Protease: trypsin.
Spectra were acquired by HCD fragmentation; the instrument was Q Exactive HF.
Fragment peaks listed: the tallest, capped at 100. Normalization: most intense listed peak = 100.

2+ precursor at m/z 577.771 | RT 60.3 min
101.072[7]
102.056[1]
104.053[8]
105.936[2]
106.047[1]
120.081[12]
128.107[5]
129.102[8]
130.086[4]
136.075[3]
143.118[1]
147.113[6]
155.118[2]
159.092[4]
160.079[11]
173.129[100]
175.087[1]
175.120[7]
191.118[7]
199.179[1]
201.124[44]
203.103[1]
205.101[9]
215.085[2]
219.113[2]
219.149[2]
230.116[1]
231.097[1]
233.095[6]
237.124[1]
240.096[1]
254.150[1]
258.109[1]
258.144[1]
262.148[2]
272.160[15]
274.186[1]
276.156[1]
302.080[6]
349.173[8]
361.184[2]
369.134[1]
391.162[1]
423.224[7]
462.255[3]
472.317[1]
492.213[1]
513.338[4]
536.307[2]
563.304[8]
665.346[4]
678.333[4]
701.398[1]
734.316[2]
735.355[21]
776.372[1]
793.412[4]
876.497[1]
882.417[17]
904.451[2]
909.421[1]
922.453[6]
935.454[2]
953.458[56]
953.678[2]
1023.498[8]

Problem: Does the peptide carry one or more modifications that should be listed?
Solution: The answer is no.

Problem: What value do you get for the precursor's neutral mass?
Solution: Evaluating 2 × (m/z − 1.00728) gives 1153.527 Da.

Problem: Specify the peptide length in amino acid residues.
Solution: Residue count: 9.

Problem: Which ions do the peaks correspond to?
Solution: {"147.113": "y1", "276.156": "y2", "423.224": "y3", "536.307": "y4", "665.346": "y5", "793.412": "y6", "922.453": "y7", "1023.498": "y8", "233.095": "b2", "129.102": "y1-H2O", "130.086": "y1-NH3", "258.144": "y2-H2O", "215.085": "b2-H2O", "205.101": "a2", "101.072": "imm(Q)", "102.056": "imm(E)", "104.053": "imm(M)", "120.081": "imm(F)"}

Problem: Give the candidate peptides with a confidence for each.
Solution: MTEQEIFEK, probability 0.99
Likely co-fragmented peptide: TVAFGDTLSDK [z=2] - b2 201.124, b3 272.160, y3 349.173, y4 462.255, y5 563.304, y6 678.333, y7 735.355, y8 882.417, y9 953.458